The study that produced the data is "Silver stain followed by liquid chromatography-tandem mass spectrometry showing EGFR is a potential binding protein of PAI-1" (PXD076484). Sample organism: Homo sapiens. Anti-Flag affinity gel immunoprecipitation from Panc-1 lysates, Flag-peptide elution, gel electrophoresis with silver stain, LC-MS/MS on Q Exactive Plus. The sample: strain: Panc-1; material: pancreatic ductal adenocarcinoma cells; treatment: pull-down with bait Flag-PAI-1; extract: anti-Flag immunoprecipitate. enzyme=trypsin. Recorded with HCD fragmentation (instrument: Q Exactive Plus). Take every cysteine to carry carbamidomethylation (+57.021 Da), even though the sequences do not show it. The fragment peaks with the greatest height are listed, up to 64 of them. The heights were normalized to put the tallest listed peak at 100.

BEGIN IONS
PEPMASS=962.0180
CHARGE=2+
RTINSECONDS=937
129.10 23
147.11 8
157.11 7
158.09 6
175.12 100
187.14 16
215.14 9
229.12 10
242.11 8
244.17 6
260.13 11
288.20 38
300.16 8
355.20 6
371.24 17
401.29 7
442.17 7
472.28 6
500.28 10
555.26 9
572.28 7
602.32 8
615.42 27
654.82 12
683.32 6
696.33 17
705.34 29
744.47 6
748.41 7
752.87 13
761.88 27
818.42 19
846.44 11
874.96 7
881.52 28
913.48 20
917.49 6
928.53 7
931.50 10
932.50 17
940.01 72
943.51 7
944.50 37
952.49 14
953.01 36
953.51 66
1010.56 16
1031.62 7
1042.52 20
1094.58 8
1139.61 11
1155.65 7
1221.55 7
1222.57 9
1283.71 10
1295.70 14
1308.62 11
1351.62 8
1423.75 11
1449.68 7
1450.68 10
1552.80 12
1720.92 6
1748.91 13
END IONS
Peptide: TLREQGVEEHETLLLR - confident
Modified residues: none
Chemical formula: C82H139N25O28
Theoretical neutral mass: 1922.0221 Da
Taxon: Homo sapiens
Residues the ladder does not order: T1-L2, G6-V7, H10-E11
Ion assignments: 175.12 is y1, 288.20 is y2, 401.29 is y3, 615.42 is y5, 881.52 is y7, 1010.56 is y8, 1139.61 is y9, 1295.70 is y11, 1423.75 is y12, 1552.80 is y13, 215.14 is b2, 371.24 is b3, 500.28 is b4, 913.48 is b8, 1042.52 is b9, 1308.62 is b11, 654.82 is b11^2+, 705.34 is b12^2+, 761.88 is b13^2+, 818.42 is b14^2+, 1748.91 is b15, 874.96 is b15^2+, 157.11 is y1-H2O, 158.09 is y1-NH3, 846.44 is y14-NH3^2+, 696.33 is b12-H2O^2+, 752.87 is b13-H2O^2+, 187.14 is a2, 1720.92 is a15, 953.01 is precursor-H2O^2+, 953.51 is precursor-NH3^2+, 229.12 is internal-VE